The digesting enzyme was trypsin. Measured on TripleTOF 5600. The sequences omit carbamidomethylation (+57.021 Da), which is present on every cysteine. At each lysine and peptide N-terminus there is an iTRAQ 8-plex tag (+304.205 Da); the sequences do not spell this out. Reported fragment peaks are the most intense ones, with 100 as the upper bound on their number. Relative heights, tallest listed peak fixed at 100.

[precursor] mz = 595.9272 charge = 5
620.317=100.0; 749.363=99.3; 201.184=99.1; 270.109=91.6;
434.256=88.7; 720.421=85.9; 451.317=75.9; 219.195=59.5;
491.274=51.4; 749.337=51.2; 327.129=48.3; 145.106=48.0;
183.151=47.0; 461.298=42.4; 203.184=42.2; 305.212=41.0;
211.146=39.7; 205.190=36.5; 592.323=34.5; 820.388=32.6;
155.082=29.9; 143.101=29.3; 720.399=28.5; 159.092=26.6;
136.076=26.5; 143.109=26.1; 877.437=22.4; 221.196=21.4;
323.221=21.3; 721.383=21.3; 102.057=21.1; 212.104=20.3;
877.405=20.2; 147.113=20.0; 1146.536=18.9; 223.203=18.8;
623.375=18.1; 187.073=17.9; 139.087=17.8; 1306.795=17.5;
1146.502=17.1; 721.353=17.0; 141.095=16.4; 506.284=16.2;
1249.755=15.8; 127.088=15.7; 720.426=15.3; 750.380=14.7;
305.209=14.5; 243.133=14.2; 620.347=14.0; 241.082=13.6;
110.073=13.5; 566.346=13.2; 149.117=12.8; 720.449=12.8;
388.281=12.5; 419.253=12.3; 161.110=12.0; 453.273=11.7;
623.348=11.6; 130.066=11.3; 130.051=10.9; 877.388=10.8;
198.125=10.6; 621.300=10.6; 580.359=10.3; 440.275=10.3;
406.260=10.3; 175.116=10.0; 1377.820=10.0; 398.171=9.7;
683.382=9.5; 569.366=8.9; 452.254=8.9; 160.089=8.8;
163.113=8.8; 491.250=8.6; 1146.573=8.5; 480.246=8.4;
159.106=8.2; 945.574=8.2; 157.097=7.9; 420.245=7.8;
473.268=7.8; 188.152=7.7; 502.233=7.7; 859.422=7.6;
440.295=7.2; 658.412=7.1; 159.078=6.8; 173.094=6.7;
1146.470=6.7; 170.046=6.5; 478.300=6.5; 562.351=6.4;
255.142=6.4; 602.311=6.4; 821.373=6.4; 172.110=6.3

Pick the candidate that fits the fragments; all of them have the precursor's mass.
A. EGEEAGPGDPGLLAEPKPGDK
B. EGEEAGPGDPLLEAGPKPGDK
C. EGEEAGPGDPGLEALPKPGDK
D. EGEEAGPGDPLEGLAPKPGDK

EGEEAGPGDPLLEAGPKPGDK, candidate B. Matched b and y ions per candidate: 12 for A, 14 for B, 12 for C and 12 for D.

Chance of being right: 0.99
Fragment assignments:
- 212.104: int. GPG
- 270.109: int. PGD
- 305.212: cleaved tag
- 327.129: int. GPGD
- 406.260: a1+
- 434.256: b1+
- 451.317: y1+
- 453.273: int. PLLE
- 473.268: b2-H2O+
- 480.246: int. PGDPL
- 491.274: b2+
- 566.346: y2+
- 592.323: precursor-H2O^5
- 602.311: b3-H2O+
- 620.317: b3+
- 623.375: y3+
- 720.421: y4+
- 749.363: b4+
- 820.388: b5+
- 859.422: b6-H2O+
- 877.405: b6+
- 1146.536: b9+
- 1249.755: y6+
- 1306.795: y7+
- 1377.820: y8+